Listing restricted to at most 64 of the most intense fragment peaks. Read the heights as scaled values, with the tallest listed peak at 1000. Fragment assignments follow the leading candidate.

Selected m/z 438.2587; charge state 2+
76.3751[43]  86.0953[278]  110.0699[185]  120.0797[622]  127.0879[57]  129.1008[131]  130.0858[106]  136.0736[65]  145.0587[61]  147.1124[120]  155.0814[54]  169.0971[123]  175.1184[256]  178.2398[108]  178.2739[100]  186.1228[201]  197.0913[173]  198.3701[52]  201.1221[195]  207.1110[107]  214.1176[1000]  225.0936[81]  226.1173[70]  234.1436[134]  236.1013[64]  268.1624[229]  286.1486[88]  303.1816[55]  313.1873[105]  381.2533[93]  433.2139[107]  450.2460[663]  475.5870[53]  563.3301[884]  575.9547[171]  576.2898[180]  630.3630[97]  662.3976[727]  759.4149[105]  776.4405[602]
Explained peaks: 175.1184 [y1], 450.2460 [y3], 563.3301 [y4], 662.3976 [y5], 776.4405 [y6], 214.1176 [b2], 313.1873 [b3], 286.1486 [y2-NH3], 759.4149 [y6-NH3], 197.0913 [b2-NH3], 186.1228 [a2], 86.0953 [imm. L/I], 120.0797 [imm. F]
Top hit: VNVLFQR, very strong, 99%
Elemental formula: C40H66N12O10
Precursor error: +0.4 ppm
Intensity explained: 67%
Bonds covered: 5 of 6
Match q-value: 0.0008
Precursor neutral mass: 874.503 Da
Residues the ladder does not order: F5-Q6

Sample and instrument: Proteins were proteolysed with trypsin. The spectra were recorded with HCD fragmentation.